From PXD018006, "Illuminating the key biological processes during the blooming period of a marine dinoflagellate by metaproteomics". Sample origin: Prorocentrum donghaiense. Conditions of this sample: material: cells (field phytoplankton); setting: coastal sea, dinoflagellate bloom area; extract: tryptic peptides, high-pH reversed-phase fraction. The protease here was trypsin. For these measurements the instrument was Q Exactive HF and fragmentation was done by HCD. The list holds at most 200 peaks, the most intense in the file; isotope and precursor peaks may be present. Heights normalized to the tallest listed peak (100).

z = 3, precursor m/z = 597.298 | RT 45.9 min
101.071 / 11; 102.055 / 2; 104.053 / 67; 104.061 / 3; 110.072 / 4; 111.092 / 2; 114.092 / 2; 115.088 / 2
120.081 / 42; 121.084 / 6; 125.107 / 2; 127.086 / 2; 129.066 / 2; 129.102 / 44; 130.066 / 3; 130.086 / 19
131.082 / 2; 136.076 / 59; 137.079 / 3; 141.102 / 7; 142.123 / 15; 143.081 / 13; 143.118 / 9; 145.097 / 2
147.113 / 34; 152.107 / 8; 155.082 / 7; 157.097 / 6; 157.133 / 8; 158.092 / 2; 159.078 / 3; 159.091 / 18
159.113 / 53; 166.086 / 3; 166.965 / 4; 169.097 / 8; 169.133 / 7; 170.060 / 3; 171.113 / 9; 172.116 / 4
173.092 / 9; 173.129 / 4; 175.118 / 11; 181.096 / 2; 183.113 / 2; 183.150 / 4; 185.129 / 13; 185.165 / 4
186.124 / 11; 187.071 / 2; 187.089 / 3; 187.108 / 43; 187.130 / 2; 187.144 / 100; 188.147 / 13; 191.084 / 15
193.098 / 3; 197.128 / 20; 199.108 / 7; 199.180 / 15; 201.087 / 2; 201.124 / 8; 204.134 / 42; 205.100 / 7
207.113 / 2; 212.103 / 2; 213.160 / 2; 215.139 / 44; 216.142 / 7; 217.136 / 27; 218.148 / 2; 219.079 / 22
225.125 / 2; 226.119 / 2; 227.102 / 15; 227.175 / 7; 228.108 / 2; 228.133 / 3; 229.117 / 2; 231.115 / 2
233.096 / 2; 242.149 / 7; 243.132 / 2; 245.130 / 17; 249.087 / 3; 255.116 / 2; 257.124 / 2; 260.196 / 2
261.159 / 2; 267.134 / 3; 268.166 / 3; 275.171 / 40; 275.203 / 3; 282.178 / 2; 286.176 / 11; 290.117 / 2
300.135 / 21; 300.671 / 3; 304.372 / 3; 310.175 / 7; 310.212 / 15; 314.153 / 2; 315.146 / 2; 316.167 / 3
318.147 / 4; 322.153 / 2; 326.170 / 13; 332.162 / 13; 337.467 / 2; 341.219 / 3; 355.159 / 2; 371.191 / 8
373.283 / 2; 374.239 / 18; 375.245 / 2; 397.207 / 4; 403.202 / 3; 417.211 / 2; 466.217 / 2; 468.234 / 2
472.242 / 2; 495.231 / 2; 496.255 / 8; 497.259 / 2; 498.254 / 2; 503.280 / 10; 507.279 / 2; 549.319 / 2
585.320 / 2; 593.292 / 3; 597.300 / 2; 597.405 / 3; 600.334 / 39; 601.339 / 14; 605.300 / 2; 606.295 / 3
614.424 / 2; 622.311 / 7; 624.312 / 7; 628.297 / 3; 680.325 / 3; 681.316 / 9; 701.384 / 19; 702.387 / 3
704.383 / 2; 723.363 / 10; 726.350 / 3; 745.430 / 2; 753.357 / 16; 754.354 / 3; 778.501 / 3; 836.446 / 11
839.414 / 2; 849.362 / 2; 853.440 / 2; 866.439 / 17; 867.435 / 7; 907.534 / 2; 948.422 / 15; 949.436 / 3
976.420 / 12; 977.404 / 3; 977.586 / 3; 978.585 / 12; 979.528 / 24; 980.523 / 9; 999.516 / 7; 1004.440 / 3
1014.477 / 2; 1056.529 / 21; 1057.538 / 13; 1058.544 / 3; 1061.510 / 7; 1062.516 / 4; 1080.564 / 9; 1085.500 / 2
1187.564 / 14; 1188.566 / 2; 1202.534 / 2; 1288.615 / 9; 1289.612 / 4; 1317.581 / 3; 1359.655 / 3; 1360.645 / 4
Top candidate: none found